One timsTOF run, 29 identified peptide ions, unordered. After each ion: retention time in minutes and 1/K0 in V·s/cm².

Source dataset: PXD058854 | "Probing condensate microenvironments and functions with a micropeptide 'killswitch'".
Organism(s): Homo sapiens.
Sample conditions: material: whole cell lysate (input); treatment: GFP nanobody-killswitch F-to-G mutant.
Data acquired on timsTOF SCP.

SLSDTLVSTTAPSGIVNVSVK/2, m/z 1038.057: 44.2 min, 1/K0 1.223
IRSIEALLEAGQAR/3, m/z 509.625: 39.7 min, 1/K0 0.825
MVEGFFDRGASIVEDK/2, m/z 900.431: 39.5 min, 1/K0 1.153
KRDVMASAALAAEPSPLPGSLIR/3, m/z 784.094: 41.1 min, 1/K0 0.959
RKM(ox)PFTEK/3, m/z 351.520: 13.0 min, 1/K0 0.672
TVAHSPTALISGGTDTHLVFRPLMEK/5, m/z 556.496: 42.0 min, 1/K0 0.887
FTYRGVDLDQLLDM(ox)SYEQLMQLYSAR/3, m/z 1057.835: 63.4 min, 1/K0 1.076
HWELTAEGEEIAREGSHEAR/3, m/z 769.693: 30.9 min, 1/K0 1.013
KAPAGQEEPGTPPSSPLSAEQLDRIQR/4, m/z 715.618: 31.4 min, 1/K0 0.983
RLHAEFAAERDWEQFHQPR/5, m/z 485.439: 29.2 min, 1/K0 0.814
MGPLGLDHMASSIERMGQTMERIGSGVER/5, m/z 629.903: 54.6 min, 1/K0 0.911
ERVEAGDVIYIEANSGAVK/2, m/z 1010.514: 34.5 min, 1/K0 1.176
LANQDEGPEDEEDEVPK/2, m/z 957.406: 20.6 min, 1/K0 1.092
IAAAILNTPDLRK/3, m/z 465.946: 33.0 min, 1/K0 0.749
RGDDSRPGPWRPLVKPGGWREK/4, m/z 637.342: 25.2 min, 1/K0 0.913
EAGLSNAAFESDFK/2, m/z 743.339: 35.5 min, 1/K0 1.032
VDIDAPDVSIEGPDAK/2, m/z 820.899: 36.1 min, 1/K0 1.055
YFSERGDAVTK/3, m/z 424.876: 15.1 min, 1/K0 0.725
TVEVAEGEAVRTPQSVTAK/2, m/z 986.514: 24.2 min, 1/K0 1.244
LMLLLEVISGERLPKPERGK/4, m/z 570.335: 51.0 min, 1/K0 0.822
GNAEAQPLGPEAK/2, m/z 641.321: 16.5 min, 1/K0 0.927
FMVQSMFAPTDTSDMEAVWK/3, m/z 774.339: 55.1 min, 1/K0 0.966
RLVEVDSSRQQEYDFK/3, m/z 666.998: 23.9 min, 1/K0 0.904
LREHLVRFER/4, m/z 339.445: 17.8 min, 1/K0 0.683
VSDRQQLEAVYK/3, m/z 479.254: 19.9 min, 1/K0 0.721
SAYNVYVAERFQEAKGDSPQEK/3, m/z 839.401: 29.4 min, 1/K0 1.022
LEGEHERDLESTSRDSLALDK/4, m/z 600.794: 23.1 min, 1/K0 0.884
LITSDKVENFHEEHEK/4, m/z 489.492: 17.8 min, 1/K0 0.780
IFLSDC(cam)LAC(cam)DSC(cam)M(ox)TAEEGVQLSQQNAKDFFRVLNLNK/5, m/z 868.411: 60.0 min, 1/K0 1.044